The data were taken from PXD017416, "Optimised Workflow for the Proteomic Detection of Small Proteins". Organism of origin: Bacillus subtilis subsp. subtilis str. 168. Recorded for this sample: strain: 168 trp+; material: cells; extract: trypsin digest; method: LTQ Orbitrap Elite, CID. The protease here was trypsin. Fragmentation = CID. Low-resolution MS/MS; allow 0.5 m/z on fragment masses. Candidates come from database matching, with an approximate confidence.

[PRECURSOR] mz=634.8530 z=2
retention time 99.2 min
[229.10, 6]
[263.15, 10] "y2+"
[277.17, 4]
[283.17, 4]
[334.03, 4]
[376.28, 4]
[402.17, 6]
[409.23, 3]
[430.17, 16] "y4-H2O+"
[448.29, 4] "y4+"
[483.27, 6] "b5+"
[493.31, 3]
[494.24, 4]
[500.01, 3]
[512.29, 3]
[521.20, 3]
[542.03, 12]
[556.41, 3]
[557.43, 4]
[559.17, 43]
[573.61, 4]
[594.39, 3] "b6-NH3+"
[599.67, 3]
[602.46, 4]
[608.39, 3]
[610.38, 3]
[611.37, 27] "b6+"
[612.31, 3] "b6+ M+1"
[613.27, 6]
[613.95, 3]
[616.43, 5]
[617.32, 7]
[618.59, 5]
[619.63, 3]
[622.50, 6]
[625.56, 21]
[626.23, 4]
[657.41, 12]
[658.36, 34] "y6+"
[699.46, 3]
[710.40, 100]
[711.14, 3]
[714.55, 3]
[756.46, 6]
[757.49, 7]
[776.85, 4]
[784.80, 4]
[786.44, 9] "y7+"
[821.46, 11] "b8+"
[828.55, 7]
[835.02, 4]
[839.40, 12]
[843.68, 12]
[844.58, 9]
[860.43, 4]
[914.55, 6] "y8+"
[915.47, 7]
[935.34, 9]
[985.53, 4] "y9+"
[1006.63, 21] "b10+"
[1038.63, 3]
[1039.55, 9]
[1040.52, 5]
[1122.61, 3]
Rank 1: AVIAQQPINAPF
Confidence: 0.99
Modifications: none; Formula: C59H93N15O16; Precursor mass error: -0.8 ppm; Share of listed intensity explained: 27%; Bonds covered: 6 of 11; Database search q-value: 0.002; Species: Bacillus subtilis; Neutral mass: 1267.691 Da; Termini: one end was not made by the enzyme; Order not shown by the fragments: A1-I3, P7-I8, N9-A10, P11-F12